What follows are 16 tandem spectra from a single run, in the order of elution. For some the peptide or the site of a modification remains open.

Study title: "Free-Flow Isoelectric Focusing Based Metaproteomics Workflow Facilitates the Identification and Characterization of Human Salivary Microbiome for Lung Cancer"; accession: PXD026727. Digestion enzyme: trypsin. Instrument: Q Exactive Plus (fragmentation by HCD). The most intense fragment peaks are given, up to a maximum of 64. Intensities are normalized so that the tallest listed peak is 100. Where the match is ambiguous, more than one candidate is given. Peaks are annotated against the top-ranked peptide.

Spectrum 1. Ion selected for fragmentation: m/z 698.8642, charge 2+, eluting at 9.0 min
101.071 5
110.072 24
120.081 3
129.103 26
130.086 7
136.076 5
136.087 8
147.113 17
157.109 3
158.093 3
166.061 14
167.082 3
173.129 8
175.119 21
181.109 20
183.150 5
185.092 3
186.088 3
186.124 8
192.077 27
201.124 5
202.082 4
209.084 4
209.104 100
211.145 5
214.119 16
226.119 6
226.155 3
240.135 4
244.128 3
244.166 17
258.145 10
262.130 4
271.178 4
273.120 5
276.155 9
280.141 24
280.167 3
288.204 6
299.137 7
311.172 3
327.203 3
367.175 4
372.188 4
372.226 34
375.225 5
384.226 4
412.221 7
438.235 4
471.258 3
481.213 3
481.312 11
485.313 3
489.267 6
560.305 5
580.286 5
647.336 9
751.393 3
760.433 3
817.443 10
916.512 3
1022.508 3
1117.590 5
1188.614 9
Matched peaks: 147.11: y1, 276.16: y2, 375.23: y3, 489.27: y4, 560.31: y5, 647.34: y6, 817.44: y8, 916.51: y9, 1117.59: y11, 1188.61: y12, 209.10: b2, 280.14: b3, 367.18: b4, 481.21: b5, 580.29: b6, 1022.51: b11, 129.10: y1-H2O, 130.09: y1-NH3, 258.15: y2-H2O, 471.26: y4-H2O, 262.13: b3-H2O, 181.11: a2, 158.09: internal AN-CO, 173.13: internal IS-CO, 186.09: internal AN, 186.12: internal NV-CO, 201.12: internal IS, 202.08: internal SN, 214.12: internal NV, 273.12: internal ASN, 372.19: internal ASNV, 384.23: internal NVGI, 110.07: imm H
ID: AHASNVGISANVEK, 99%
Matched intensity: 62% | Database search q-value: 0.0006

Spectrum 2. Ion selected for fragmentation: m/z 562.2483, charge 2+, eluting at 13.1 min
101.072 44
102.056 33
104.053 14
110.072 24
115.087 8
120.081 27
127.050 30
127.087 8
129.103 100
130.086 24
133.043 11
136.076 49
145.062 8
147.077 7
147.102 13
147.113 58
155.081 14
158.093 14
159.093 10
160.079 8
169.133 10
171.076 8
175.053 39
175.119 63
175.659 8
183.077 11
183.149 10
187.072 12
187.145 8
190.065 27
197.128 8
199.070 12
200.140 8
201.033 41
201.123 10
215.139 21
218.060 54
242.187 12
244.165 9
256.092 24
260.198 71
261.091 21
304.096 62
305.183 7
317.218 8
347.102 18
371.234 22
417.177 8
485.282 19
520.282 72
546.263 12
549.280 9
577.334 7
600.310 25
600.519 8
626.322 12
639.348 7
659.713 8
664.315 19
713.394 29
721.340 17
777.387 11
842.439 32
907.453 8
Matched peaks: 175.12: y1, 549.28: y4, 664.32: y5, 777.39: y6, 218.06: b2, 347.10: b3, 158.09: y1-NH3, 371.23: y3-CH4SO, 485.28: y4-CH4SO, 600.31: y5-CH4SO, 713.39: y6-CH4SO, 842.44: y7-CH4SO, 190.07: a2, 102.06: imm E, 104.05: imm M, 133.04: imm C(cam)
ID: GC[Carbamidomethyl]ELDNIM[Oxidation]R, 99%
Matched intensity: 28% | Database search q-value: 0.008

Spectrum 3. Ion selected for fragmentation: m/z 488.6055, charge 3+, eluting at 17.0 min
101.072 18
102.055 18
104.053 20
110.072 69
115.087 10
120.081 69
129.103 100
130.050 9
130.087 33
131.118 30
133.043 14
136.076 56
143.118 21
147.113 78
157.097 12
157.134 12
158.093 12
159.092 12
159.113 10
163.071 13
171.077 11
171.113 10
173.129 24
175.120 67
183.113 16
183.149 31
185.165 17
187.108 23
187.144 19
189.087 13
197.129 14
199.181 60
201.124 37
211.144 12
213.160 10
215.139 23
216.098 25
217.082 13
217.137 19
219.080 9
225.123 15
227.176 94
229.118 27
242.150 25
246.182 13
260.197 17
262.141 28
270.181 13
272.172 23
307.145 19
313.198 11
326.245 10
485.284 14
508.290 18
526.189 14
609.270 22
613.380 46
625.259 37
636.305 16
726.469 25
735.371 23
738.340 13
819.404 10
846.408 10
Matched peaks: 147.11: y1, 613.38: y6, 726.47: y7, 217.08: b2, 526.19: b5, 625.26: b6, 738.34: b7, 129.10: y1-H2O, 130.09: y1-NH3, 187.11: y2-NH3, 189.09: a2, 270.18: internal IGV, 313.20: internal GVR, 326.25: internal VII, 110.07: imm H
ID: DTGHDVIIGVRPGK, 90%
Matched intensity: 31% | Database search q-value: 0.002

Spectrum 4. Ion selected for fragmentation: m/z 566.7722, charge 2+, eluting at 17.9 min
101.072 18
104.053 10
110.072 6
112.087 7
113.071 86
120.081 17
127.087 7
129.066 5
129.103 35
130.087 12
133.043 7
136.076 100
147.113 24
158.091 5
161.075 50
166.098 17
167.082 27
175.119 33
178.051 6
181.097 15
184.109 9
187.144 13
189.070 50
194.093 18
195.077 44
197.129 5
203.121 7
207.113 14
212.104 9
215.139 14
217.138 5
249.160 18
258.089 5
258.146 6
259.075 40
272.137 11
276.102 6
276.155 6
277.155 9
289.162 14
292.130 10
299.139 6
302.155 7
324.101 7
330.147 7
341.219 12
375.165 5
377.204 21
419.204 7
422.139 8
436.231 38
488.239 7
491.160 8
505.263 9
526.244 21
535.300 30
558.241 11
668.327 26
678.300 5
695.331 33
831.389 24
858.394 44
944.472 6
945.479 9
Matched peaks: 147.11: y1, 276.16: y2, 377.20: y3, 505.26: y4, 668.33: y5, 831.39: y6, 944.47: y7, 189.07: b2, 302.16: b3, 129.10: y1-H2O, 130.09: y1-NH3, 258.15: y2-H2O, 488.24: y4-NH3, 161.08: a2, 101.07: imm Q, 104.05: imm M, 136.08: imm Y
ID: GMLYYQTEK, 99%
Matched intensity: 36% | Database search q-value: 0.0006

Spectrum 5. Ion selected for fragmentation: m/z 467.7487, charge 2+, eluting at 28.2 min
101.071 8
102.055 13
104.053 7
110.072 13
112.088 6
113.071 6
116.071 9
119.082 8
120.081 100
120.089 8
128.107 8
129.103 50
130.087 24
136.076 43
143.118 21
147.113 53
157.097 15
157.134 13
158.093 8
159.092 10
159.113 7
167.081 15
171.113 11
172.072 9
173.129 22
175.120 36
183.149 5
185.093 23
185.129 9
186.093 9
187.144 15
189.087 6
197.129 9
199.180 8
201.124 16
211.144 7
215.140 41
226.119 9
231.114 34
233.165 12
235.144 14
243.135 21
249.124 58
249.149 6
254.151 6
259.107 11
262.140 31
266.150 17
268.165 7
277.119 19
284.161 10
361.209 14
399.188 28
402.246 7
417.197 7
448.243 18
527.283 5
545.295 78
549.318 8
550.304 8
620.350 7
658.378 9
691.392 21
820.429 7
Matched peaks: 147.11: y1, 262.14: y2, 361.21: y3, 448.24: y4, 545.30: y5, 658.38: y6, 277.12: b2, 129.10: y1-H2O, 130.09: y1-NH3, 527.28: y5-H2O, 259.11: b2-H2O, 102.06: a1, 249.12: a2, 266.15: internal PSV-H2O, 284.16: internal PSV, 399.19: internal PSVD, 120.08: imm F
ID: EFIPSVDK, 99%
Matched intensity: 47% | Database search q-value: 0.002

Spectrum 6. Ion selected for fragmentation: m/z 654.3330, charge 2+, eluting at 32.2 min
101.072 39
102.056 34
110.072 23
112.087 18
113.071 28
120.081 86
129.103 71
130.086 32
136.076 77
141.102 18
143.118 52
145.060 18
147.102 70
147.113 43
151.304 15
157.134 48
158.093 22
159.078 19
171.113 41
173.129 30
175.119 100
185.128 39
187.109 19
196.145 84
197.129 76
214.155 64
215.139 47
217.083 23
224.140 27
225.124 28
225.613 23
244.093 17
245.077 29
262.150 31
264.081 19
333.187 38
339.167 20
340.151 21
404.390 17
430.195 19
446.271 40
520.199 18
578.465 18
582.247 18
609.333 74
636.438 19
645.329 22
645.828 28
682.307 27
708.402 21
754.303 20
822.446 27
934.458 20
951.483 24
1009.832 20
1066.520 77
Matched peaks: 175.12: y1, 262.15: y2, 333.19: y3, 446.27: y4, 609.33: y5, 708.40: y6, 822.45: y7, 951.48: y8, 1066.52: y9, 158.09: y1-NH3, 934.46: y8-NH3, 224.14: b2-H2O, 225.12: b2-NH3, 339.17: b3-H2O, 340.15: b3-NH3, 582.25: b5-H2O, 682.31: b6-NH3, 101.07: a1, 214.16: a2, 645.33: parent-H2O 2+, 157.13: internal LA-CO, 159.08: internal AS, 185.13: internal LA, 217.08: internal DE-CO, 244.09: internal EN, 245.08: internal DE, 102.06: imm E, 112.09: imm R-NH3, 136.08: imm Y, 645.83: parent-H2O 2+ M+1
ID: QLDENVYLASR, 99%
Matched intensity: 54% | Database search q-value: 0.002

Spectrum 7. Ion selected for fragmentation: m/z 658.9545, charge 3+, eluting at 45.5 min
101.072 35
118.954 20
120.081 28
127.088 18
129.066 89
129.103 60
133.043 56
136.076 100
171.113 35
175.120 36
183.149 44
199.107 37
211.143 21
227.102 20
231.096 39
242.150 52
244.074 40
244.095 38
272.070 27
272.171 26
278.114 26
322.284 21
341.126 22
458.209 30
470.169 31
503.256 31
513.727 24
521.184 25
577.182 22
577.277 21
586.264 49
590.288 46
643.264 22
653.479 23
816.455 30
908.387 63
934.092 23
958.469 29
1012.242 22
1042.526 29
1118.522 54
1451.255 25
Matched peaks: 175.12: y1, 272.17: y2, 503.26: y5, 590.29: y6, 908.39: y9, 1118.52: y11, 272.07: b2, 470.17: b4, 244.07: a2, 341.13: a3, 458.21: internal PTC[Carbamidomethyl]V, 586.26: internal PTC[Carbamidomethyl]VQ, 101.07: imm Q, 133.04: imm C(cam)
ID: [Gln->pyro-Glu]-QC[Carbamidomethyl]PTC[Carbamidomethyl]VQPLGTC[Carbamidomethyl]SSGSPR, 90%
Matched intensity: 37% | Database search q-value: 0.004

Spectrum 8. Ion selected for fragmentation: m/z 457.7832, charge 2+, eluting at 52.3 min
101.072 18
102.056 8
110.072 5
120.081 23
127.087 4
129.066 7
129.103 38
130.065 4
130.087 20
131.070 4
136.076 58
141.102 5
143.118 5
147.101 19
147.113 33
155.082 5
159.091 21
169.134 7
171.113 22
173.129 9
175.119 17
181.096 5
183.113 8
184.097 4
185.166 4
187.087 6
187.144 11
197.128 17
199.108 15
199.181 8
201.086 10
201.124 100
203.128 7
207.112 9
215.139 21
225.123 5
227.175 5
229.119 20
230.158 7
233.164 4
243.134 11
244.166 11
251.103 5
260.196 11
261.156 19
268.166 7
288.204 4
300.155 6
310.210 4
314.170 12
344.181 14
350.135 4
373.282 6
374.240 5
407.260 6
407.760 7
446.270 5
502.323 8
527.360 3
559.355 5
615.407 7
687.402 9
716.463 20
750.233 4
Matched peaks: 147.11: y1, 260.20: y2, 373.28: y3, 502.32: y4, 615.41: y5, 716.46: y6, 407.26: y7 2+, 199.11: b2, 300.16: b3, 129.10: y1-H2O, 130.09: y1-NH3, 181.10: b2-H2O, 171.11: a2, 344.18: internal TLE, 102.06: imm E
ID: TPTLEILK, 99%
Matched intensity: 28% | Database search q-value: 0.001

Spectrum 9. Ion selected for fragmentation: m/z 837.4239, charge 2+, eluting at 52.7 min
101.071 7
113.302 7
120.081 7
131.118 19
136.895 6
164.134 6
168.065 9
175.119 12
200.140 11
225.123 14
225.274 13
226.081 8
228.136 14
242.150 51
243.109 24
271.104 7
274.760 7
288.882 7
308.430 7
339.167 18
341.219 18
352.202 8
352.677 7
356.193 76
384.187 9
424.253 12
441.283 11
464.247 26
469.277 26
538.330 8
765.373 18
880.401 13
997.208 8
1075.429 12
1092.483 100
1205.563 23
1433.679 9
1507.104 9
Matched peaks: 175.12: y1, 464.25: y4, 765.37: y7, 880.40: y8, 1092.48: y10, 1205.56: y11, 242.15: b2, 356.19: b3, 469.28: b4, 225.12: b2-NH3, 339.17: b3-NH3, 441.28: a4, 200.14: internal NL-CO, 228.14: internal NL, 243.11: internal QN, 341.22: internal NLL, 101.07: imm Q
ID: IQNLLPDDSVDSTTR, 99%
Matched intensity: 71% | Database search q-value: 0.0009

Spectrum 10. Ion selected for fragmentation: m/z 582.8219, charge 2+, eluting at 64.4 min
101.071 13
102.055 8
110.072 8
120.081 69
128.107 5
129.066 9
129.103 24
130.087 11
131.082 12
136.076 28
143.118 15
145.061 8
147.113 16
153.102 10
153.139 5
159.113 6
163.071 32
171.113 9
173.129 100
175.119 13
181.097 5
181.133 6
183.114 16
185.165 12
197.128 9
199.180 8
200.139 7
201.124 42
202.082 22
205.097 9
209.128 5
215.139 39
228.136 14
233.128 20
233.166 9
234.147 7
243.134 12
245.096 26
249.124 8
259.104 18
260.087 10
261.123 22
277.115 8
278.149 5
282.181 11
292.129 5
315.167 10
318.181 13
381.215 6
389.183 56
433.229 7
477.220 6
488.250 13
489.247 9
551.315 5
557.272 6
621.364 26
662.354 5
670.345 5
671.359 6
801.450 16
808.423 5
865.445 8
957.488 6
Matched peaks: 147.11: y1, 621.36: y5, 865.45: y7, 433.23: y7 2+, 201.12: b2, 129.10: y1-H2O, 130.09: y1-NH3, 801.45: y7-CH4SO, 183.11: b2-H2O, 282.18: b3-H2O, 173.13: a2, 136.08: imm Y
ID: LSVPM[Oxidation]PYTLK, 90%
Matched intensity: 32% | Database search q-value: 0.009

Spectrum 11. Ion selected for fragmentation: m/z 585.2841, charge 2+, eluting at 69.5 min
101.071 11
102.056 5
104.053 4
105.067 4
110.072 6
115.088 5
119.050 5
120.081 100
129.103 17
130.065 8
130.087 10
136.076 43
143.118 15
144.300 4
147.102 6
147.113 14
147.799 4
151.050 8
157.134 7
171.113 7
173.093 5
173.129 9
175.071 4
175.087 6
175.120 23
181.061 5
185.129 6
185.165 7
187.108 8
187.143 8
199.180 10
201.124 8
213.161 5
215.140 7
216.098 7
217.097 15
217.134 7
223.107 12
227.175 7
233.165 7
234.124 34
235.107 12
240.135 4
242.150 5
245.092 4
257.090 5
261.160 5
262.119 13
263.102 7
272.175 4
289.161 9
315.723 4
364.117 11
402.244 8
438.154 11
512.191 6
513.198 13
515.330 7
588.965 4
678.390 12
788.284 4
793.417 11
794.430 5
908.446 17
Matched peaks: 175.12: y1, 289.16: y3, 402.24: y4, 515.33: y5, 678.39: y6, 793.42: y7, 908.45: y8, 262.12: b2, 245.09: b2-NH3, 234.12: a2, 143.12: internal LG-CO, 171.11: internal LG, 199.18: internal IL-CO, 227.18: internal IL, 235.11: internal FD-CO, 263.10: internal FD, 120.08: imm F, 136.08: imm Y, 794.43: y7 M+1
ID: NFDDYILGGR, 99%
Matched intensity: 52% | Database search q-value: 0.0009

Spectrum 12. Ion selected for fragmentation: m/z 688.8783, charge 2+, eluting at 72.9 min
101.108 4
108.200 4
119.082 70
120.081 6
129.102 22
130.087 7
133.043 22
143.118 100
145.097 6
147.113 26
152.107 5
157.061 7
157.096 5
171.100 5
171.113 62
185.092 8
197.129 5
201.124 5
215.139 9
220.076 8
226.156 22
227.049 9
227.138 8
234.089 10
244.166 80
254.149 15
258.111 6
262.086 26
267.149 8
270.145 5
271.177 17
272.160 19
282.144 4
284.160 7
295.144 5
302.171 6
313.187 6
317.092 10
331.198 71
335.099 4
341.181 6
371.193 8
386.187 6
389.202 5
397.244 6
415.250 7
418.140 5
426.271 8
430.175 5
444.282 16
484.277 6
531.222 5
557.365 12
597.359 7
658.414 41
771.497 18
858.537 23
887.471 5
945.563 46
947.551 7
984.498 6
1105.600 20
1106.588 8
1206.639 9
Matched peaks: 147.11: y1, 244.17: y2, 331.20: y3, 444.28: y4, 557.37: y5, 658.41: y6, 771.50: y7, 858.54: y8, 945.56: y9, 1105.60: y10, 1206.64: y11, 171.11: b2, 272.16: b3, 129.10: y1-H2O, 130.09: y1-NH3, 226.16: y2-H2O, 227.14: y2-NH3, 313.19: y3-H2O, 426.27: y4-H2O, 254.15: b3-H2O, 143.12: a2, 157.10: internal SP-CO, 185.09: internal SP, 197.13: internal LT-H2O, 201.12: internal SI, 215.14: internal LT, 234.09: internal TC[Carbamidomethyl]-CO, 262.09: internal TC[Carbamidomethyl], 284.16: internal SIT-H2O, 302.17: internal SIT, 317.09: internal C[Carbamidomethyl]SS-H2O, 335.10: internal C[Carbamidomethyl]SS, 389.20: internal SSIT, 415.25: internal SITI, 101.11: imm K, 133.04: imm C(cam), 1106.59: y10 M+1
ID: GLTC[Carbamidomethyl]SSITILSPK, 99%
Matched intensity: 77% | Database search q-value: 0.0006

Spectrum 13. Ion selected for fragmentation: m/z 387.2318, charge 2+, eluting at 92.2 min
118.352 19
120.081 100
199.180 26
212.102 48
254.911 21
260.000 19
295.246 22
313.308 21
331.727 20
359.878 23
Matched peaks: 212.10: b2
ID: NPSLKSK, 25%; or NPSIKSK, 25%
The I/L forms fit the peaks equally well.

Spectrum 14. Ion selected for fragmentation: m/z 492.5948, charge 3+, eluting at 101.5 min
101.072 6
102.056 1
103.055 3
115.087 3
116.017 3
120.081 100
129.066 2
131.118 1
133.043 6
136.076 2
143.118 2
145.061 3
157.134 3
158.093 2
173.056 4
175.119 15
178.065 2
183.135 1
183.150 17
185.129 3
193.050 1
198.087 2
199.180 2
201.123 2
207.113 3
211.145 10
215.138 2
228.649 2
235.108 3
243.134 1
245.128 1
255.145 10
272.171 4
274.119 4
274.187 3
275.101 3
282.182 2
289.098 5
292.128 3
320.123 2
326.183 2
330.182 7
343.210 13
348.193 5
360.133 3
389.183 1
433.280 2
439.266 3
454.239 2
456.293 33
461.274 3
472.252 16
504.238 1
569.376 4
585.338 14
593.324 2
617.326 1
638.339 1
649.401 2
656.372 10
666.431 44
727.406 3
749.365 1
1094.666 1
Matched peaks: 175.12: y1, 272.17: y2, 343.21: y3, 472.25: y4, 585.34: y5, 656.37: y6, 727.41: y7, 235.11: b2, 348.19: b3, 461.27: b4, 749.37: b6, 158.09: y1-NH3, 255.15: y2-NH3, 326.18: y3-NH3, 454.24: y4-H2O, 330.18: b3-H2O, 207.11: a2, 433.28: a4, 157.13: internal AL-CO, 185.13: internal AL, 201.12: internal SL, 215.14: internal LE-CO, 243.13: internal LE, 274.12: internal LC[Carbamidomethyl], 289.10: internal C[Carbamidomethyl]Q, 360.13: internal C[Carbamidomethyl]QA, 101.07: imm Q, 102.06: imm E, 120.08: imm F, 133.04: imm C(cam)
ID: FSLLC[Carbamidomethyl]QAALEAPR, 99%
Matched intensity: 60% | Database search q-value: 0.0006

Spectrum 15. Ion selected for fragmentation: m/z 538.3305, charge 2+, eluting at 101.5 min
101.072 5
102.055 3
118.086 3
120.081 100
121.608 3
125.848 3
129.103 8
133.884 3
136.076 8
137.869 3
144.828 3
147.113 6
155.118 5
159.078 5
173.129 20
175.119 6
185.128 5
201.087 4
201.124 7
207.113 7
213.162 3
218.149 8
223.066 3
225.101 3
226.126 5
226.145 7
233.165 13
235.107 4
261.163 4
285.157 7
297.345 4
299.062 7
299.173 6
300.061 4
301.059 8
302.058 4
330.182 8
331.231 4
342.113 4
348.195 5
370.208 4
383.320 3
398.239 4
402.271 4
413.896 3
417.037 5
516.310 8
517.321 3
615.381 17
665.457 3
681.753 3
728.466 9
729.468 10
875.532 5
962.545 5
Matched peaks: 147.11: y1, 218.15: y2, 331.23: y3, 402.27: y4, 516.31: y5, 615.38: y6, 728.47: y7, 875.53: y8, 962.55: y9, 201.12: b2, 348.20: b3, 129.10: y1-H2O, 330.18: b3-H2O, 173.13: a2, 185.13: internal AL, 207.11: internal SF-CO, 213.16: internal LV, 233.17: internal FL-CO, 235.11: internal SF, 261.16: internal FL, 285.16: internal VNA, 299.17: internal NAL, 370.21: internal NALA, 398.24: internal LVNA, 120.08: imm F, 517.32: y5 M+1
ID: LSFLVNALAK, 99%
Matched intensity: 68% | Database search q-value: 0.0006

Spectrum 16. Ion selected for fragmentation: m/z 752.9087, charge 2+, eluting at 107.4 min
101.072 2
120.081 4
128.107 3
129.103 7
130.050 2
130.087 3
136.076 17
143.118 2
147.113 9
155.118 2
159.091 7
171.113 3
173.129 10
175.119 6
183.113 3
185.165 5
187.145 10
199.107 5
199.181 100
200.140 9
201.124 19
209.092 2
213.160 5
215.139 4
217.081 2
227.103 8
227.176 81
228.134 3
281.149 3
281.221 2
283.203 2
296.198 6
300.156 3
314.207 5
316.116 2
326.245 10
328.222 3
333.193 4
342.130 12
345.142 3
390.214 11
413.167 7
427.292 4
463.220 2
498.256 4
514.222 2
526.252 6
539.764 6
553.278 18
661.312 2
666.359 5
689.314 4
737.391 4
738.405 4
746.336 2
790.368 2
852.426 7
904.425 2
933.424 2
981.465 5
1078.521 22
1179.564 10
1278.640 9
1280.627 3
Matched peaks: 147.11: y1, 333.19: y2, 390.21: y3, 553.28: y4, 666.36: y5, 852.43: y7, 981.47: y8, 1078.52: y9, 539.76: y9 2+, 1179.56: y10, 1278.64: y11, 227.18: b2, 326.25: b3, 427.29: b4, 129.10: y1-H2O, 130.09: y1-NH3, 199.18: a2, 171.11: internal TP-CO, 173.13: internal VT-CO, 183.11: internal VT-H2O, 185.17: internal IV-CO, 199.11: internal TP, 201.12: internal VT, 209.09: internal PE-H2O, 213.16: internal IV, 227.10: internal PE, 296.20: internal IVT-H2O, 300.16: internal DAL, 314.21: internal IVT, 316.12: internal EDA, 342.13: internal PED, 413.17: internal PEDA, 463.22: internal DALY, 526.25: internal PEDAL, 689.31: internal PEDALY, 136.08: imm Y, 159.09: imm W
ID: IIVTPEDALYGWK, 99%
Matched intensity: 84% | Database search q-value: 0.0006